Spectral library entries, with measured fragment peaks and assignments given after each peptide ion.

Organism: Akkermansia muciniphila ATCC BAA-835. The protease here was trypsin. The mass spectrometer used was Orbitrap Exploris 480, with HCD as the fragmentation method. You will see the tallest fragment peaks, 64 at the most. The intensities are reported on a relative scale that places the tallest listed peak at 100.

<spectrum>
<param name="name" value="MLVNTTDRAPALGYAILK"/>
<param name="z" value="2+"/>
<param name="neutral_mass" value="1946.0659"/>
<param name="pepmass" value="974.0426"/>
<masses>948.520 647.355 670.852 787.904 260.197 1175.650 752.385 1687.891 1574.806 147.113 108.230 1340.701 360.133 1474.773 1246.677 1360.728 1283.679 245.132 847.471 1002.507 1061.601 373.280 108.286 136.076 129.102 1575.789 738.401 965.539 349.190 746.426 1170.601 444.320 684.274 945.581 642.345 1659.907 664.401 1172.717 965.036 851.984 217.137 738.885 1503.764 278.154 802.439 462.278 585.801 755.319 982.433 931.464 779.400 966.023 344.203 130.087 1800.977 257.124 573.302 1341.685 108.220 218.059 844.443 428.194 778.895 852.474</masses>
<heights>100 88 78 75 73 68 59 53 50 50 47 41 40 40 39 38 38 37 36 36 36 34 31 28 28 27 26 26 26 26 24 24 23 22 22 21 21 21 20 20 20 19 19 19 19 18 18 18 17 16 16 16 15 14 14 14 14 14 14 13 13 13 12 12</heights>
<annotation>"" "" "b13++" "b15++" "y2" "" "b14++" "b16" "b15" "y1" "" "b13" "" "" "" "" "b12" "b2" "" "b9" "" "y3" "" "immonium Y" "y1-H2O" "" "" "parent-NH3++" "" "" "b11" "y4" "" "y9" "b12++" "" "y6" "y11" "parent-H2O++" "y16++" "a2" "" "b14" "" "y15++" "" "b11++" "" "" "b8" "b15-NH3++" "" "b3" "y1-NH3" "b17" "" "PALGYA internal" "" "" "" "b16++" "" "b15-H2O++" ""</annotation>
</spectrum>
Certainty: confident

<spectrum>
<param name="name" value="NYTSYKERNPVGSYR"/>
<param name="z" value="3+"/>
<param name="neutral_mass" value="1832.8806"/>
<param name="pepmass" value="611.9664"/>
<masses>456.172 767.434 778.894 766.431 603.293 728.371 652.389 490.261 250.118 602.797 427.242 213.087 749.411 272.171 575.811 341.145 489.760 554.286 541.321 136.076 570.214 383.719 865.422 545.776 860.453 313.197 684.857 129.102 594.287 110.071 882.457 577.282 571.206 244.093 519.599 482.238 789.443 947.518 606.294 375.211 796.368 439.149 278.113 545.282 104.053 573.955 881.457 770.384 748.423 101.071 795.362 432.747 359.119 539.273 175.119 589.297 481.747 678.355 738.440 562.268 185.092 212.102 474.756 979.512</masses>
<heights>100 95 89 79 68 47 44 38 36 35 29 24 22 21 19 18 18 18 17 17 17 16 15 13 13 13 12 12 11 11 11 11 11 10 10 10 10 10 10 10 9 9 9 9 9 9 9 8 8 8 8 8 8 8 7 7 7 7 7 7 7 6 6 6</heights>
<annotation>"" "" "y13++" "" "" "y12++" "" "" "a2" "" "" "" "" "" "" "" "" "" "" "immonium Y" "" "" "" "" "" "" "y11++" "" "" "" "" "" "" "" "y13+++" "y4" "" "" "parent-NH3+++" "" "" "" "b2" "" "" "y14+++" "" "y13-NH3++" "" "" "" "" "" "y9++" "y1" "" "" "y6" "" "" "" "" "y8++" ""</annotation>
</spectrum>
Certainty: confident

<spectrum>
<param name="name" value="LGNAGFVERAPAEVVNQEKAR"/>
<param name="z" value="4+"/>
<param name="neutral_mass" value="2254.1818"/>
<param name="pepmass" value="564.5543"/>
<masses>746.936 725.386 745.394 171.149 844.453 950.506 618.877 634.005 129.102 642.358 848.460 714.706 136.076 730.376 746.408 725.855 558.618 559.283 171.113 199.144 110.071 657.689 285.156 639.816 709.032 921.996 798.923 639.314 631.351 503.296 796.473 172.072 175.119 728.372 558.286 986.022 839.434 143.118 675.324 197.128 957.477 1040.630 373.202 422.735 158.092 283.104 214.155 683.460 186.087 943.510 548.283 674.828 207.112 185.128 474.731 243.109 615.338 1236.748 101.071 618.377 120.081 235.107 1056.552 855.519</masses>
<heights>100 63 62 50 46 44 39 37 36 32 32 31 30 30 29 28 28 26 26 25 25 24 23 21 21 19 19 19 18 18 18 18 18 18 17 17 17 17 16 16 16 15 15 15 14 14 14 14 13 13 13 13 13 13 13 13 13 13 13 12 12 12 11 11</heights>
<annotation>"" "" "y6" "VV-CO internal" "" "y17++" "" "y17+++" "" "" "y15++" "y20+++" "" "" "" "" "" "" "b2" "VV internal" "" "y18+++" "b3" "" "" "y16++" "y14++" "" "y5" "y4" "" "GN internal" "y1" "y6-NH3" "" "y18++" "" "a2" "" "" "" "" "y6++" "y7++" "y1-NH3" "" "" "" "NA internal" "" "b11-NH3++" "" "" "" "" "NQ internal" "" "" "immonium Q" "" "immonium F" "" "" ""</annotation>
</spectrum>
Certainty: confident

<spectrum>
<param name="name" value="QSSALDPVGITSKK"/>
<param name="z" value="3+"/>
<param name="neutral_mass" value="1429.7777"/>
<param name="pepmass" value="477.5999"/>
<masses>633.392 584.267 415.261 829.515 602.278 129.102 463.287 732.461 169.133 357.140 472.774 379.197 147.113 143.118 944.541 197.128 216.134 341.166 356.156 362.239 171.076 339.130 469.249 101.071 576.374 470.226 131.081 529.317 240.099 489.303 159.076 175.119 350.168 681.318 275.207 374.167 702.353 329.144 130.086 567.243 229.118 216.097 185.092 317.187 369.226 254.150 353.180 136.076 157.133 461.251 602.387 566.259 198.087 311.135 697.399 565.340 199.072 573.852 286.102 300.154 468.784 608.351 387.185 564.833</masses>
<heights>100 50 47 28 27 24 20 17 14 13 12 11 9 9 9 8 8 8 7 7 7 7 6 6 6 6 6 6 6 6 6 5 5 5 5 5 5 5 5 5 5 4 4 4 4 4 4 4 4 4 4 4 4 4 4 4 4 4 4 4 4 4 4 4</heights>
<annotation>"y6" "b6-H2O" "y8++" "y8" "b6" "y1-H2O" "y4" "y7" "PV-CO internal" "b4-NH3" "y9++" "" "y1" "" "y9" "PV internal" "SK internal" "" "b4-H2O" "y3" "" "" "" "a1" "y5" "b5-NH3" "SA-CO internal" "y10++" "" "" "SA internal" "" "" "b7-H2O" "y2" "b4" "" "" "y1-NH3" "" "LD internal" "b2" "" "" "" "PVG internal" "" "" "" "" "" "" "b2-H2O" "" "" "y11++ isotope" "b2-NH3" "" "b3-NH3" "ALD internal" "" "y12++" "SALD internal" "y11++"</annotation>
</spectrum>
Certainty: confident

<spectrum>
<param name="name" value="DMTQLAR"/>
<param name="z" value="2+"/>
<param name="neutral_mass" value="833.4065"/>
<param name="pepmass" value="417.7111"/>
<masses>120.081 588.346 517.240 402.195 191.118 219.080 508.235 452.719 171.076 487.298 359.240 430.705 590.773 175.119 230.635 393.681 246.156 786.360 219.112 344.127 247.073 499.231 460.262 470.274 689.308 249.123 331.220 558.268 408.707 647.285 277.119 104.053 304.160 803.380 230.113 185.092 785.374 495.228 203.103 255.637 729.371 391.186 504.257 294.677 351.192 400.192 112.087 353.669 629.274 570.336 140.071 598.328 102.056 213.087 285.673 486.223 443.710 201.105 443.237 473.170 544.321 575.288 153.102 553.311</masses>
<heights>100 99 77 69 68 58 52 50 41 33 28 26 25 25 22 21 12 11 11 10 10 9 9 9 8 8 8 8 8 8 7 7 7 7 7 6 6 6 6 6 5 5 5 5 5 5 5 5 5 5 4 4 4 4 4 4 4 4 4 3 3 3 3 3</heights>
<annotation>"" "y5" "" "" "" "a2" "" "" "" "y4" "y3" "" "" "y1" "" "" "y2" "" "" "" "b2" "" "" "y4-NH3" "" "" "" "" "parent-H2O++" "" "" "immonium M" "" "" "" "" "" "" "" "" "" "" "" "y5++" "y6-H2O++" "" "immonium R-NH3" "" "" "y5-H2O" "" "" "" "" "y5-H2O++" "" "" "" "" "" "" "" "" ""</annotation>
</spectrum>
Certainty: confident